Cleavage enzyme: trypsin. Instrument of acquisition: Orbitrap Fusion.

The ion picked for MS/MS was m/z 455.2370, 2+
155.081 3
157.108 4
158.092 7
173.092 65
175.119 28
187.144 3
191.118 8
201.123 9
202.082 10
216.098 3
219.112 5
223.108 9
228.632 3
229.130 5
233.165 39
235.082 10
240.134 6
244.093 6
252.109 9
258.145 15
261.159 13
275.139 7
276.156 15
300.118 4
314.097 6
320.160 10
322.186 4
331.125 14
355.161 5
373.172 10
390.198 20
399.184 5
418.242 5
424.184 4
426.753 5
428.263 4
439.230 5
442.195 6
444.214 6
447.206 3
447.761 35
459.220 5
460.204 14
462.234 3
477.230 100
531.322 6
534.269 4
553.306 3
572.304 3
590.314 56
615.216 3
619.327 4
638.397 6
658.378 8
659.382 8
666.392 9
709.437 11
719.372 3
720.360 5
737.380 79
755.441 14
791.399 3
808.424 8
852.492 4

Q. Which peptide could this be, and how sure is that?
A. TAFISNEK (confidence 99%)

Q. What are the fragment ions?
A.
b2-H2O 155.081
b2 173.092
internal AF-CO 191.118
internal IS 201.123
internal SN 202.082
internal NE-CO 216.098
internal AF 219.112
internal FI-CO 233.165
internal NE 244.093
y2-H2O 258.145
internal FI 261.159
y2 276.156
b3 320.160
internal SNE 331.125
y3-NH3 373.172
y3 390.198
y4-H2O 459.220
y4-NH3 460.204
internal FISN 462.234
y4 477.230
y5-H2O 572.304
y5 590.314
y6-H2O 719.372
y6-NH3 720.360
y6 737.380
y7-NH3 791.399
y7 808.424

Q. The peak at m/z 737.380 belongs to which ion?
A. The peak at m/z 737.380 comes from y6, that is, the last 6 residues (FISNEK), charge 1+.

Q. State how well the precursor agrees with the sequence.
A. Referenced to the computed m/z of 455.2374, the error is -1.0 ppm.